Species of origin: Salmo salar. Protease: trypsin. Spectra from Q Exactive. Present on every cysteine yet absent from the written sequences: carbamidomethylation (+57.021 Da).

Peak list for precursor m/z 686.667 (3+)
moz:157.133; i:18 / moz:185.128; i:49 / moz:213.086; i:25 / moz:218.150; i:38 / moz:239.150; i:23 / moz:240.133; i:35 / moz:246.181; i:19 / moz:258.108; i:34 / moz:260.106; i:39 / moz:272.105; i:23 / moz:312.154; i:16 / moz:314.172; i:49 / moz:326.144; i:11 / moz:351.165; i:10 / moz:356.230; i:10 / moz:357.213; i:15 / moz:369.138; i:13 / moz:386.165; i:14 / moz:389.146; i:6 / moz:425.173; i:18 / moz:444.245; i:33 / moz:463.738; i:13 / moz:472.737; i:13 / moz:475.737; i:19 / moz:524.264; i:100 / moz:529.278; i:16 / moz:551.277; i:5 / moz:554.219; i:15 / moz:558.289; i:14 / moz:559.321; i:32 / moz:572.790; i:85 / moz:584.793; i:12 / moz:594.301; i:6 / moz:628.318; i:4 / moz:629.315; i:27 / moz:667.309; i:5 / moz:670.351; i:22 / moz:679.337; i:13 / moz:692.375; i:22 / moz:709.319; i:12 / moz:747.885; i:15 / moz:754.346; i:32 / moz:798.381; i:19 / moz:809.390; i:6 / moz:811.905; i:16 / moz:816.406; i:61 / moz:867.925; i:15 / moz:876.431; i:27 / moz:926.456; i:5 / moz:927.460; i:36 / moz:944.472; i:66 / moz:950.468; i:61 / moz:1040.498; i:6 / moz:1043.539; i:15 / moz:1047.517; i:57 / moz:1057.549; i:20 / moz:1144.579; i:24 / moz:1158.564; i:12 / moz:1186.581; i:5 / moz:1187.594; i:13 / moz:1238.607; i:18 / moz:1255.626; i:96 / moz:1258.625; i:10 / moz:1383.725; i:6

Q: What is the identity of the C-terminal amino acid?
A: Lysine [K].

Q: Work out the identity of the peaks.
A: y2 = 246.181, b3-H2O = 272.105, PDV internal = 312.154, y3-H2O = 356.230, y3-NH3 = 357.213, QEQ internal = 386.165, MQE internal = 389.146, y8-H2O++ = 463.738, y8++ = 472.737, y5 = 559.321, y11++ = 628.318, y6-NH3 = 670.351, y12++ = 692.375, y13-NH3++ = 747.885, y14-H2O++ = 811.905, y7 = 816.406, y15-NH3++ = 876.431, y8-H2O = 926.456, y8-NH3 = 927.460, y8 = 944.472, y16++ = 950.468, y9 = 1043.539, y10 = 1158.564, y11-NH3 = 1238.607, y11 = 1255.626, y12 = 1383.725

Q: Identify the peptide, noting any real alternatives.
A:
#1 ASMQEQKPDVQEQNAQVK (0.99)
Probable second peptide in the scan: IAELKEENPEAK [z=2] - b2 = 185.128, y2 = 218.150, b3 = 314.172, y4 = 444.245, y5 = 558.289, y9 = 1057.549